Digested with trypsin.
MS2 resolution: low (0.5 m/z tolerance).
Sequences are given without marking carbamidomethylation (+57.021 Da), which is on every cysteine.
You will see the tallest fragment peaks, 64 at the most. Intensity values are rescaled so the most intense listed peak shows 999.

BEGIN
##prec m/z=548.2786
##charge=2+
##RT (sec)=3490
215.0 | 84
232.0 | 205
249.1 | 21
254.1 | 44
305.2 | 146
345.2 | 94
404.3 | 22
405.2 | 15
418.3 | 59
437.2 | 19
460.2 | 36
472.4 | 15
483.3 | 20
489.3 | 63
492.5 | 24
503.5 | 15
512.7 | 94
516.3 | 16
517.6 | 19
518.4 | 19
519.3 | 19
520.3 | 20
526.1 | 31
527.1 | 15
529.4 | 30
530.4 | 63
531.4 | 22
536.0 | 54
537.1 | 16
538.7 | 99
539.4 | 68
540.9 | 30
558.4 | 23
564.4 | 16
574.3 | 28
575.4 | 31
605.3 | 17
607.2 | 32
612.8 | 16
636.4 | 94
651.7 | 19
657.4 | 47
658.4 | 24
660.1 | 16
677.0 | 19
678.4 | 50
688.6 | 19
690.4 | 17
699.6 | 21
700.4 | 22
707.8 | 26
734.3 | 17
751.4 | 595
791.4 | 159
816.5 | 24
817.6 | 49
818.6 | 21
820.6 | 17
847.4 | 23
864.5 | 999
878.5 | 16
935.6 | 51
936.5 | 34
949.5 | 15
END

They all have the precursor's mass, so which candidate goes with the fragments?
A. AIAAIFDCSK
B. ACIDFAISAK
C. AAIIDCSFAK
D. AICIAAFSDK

Answer: B

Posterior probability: 99%
Assignments:
b2-NH3 215.0
b2 232.0
y3 305.2
b3 345.2
y4 418.3
b4 460.2
y5 489.3
y9²⁺ 512.7
precursor-H2O²⁺ 539.4
b5 607.2
y6 636.4
b6 678.4
y7 751.4
b7 791.4
y8-NH3 847.4
y8 864.5
b9 949.5